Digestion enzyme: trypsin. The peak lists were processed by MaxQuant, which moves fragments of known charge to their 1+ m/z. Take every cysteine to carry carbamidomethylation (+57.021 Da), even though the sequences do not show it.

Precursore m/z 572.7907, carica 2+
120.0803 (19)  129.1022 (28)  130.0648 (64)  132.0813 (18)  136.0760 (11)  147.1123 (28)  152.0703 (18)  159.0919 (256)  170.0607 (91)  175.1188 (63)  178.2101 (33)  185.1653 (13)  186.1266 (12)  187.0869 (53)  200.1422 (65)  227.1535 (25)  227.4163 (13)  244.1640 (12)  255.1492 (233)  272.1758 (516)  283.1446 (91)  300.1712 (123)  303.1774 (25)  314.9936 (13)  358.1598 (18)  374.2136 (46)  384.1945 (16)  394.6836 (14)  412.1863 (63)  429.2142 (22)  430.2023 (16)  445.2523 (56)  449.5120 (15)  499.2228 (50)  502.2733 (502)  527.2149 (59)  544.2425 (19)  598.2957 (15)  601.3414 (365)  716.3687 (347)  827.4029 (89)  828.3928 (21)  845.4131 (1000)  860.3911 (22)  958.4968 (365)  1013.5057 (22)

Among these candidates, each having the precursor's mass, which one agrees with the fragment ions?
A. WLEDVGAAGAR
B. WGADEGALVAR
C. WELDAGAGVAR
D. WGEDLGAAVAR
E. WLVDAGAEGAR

Answer: A (WLEDVGAAGAR). Tally of matched b and y ions: 12 for A, 2 for B, 6 for C, 2 for D and 5 for E.

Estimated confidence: 99%
Peaks accounted for: {"175.1188": "y1", "303.1774": "y3", "374.2136": "y4", "445.2523": "y5", "502.2733": "y6", "601.3414": "y7", "716.3687": "y8", "845.4131": "y9", "958.4968": "y10", "300.1712": "b2", "429.2142": "b3", "544.2425": "b4", "827.4029": "y9-18", "828.3928": "y9-17", "272.1758": "a2", "358.1598": "LED internal", "159.0919": "imm W"}